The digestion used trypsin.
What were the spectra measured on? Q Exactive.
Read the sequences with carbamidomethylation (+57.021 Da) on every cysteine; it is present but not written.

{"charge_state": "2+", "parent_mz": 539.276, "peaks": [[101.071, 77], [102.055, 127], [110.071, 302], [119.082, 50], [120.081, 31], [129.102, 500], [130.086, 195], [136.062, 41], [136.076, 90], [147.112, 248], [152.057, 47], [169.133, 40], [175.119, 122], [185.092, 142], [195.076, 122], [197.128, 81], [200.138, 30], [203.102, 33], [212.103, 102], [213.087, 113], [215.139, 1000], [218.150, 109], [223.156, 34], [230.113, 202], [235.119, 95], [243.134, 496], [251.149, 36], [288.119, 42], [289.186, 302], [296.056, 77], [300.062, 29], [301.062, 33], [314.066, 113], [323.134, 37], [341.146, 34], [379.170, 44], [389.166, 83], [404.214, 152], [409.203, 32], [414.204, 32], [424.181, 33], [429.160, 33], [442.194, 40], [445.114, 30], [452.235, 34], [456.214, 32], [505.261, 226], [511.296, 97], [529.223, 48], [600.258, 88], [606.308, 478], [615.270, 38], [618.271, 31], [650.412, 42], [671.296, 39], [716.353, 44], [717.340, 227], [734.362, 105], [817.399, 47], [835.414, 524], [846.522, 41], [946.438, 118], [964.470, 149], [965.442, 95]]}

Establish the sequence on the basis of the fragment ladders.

The precursor, m/z 539.276 with charge state 2+, has neutral mass 1076.537 Da.

We read the y series from the C-terminus, starting from water plus a proton (19.018):
y1 147.112: +128.094 = K
y2 218.150: +71.038 = A
y3 289.186: +71.036 = A
y4 404.214: +115.028 = D
y5 505.261: +101.047 = T
y6 606.308: +101.047 = T
y7 734.362: +128.054 = Q
y8 835.414: +101.052 = T
Last y ion to whole peptide (MH+): 242.13 = maybe E + L/I, or K + N; order not shown

So far the sequence reads <242.13>TQTTDAAK, with masses in place of the unread parts.

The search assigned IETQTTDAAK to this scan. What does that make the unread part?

IE weighs 242.127, for the gap of 242.13.
Calculated mass 1076.535 Da; observed 1076.537 Da.

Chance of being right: 0.99
Annotation: y1 (147.11), y2 (218.15), y3 (289.19), y4 (404.21), y5 (505.26), y6 (606.31), y7 (734.36), y8 (835.41), b2 (243.13), y1-H2O (129.10), y1-NH3 (130.09), y2-H2O (200.14), y7-H2O (716.35), y7-NH3 (717.34), y8-H2O (817.40), y8-H2O++ (409.20), y9-H2O (946.44), a2 (215.14), internal TT-H2O (185.09), internal TT (203.10), internal TQ-H2O (212.10), internal TQ (230.11), internal TDA (288.12), internal TTDA (389.17), immonium Q (101.07), immonium E (102.06)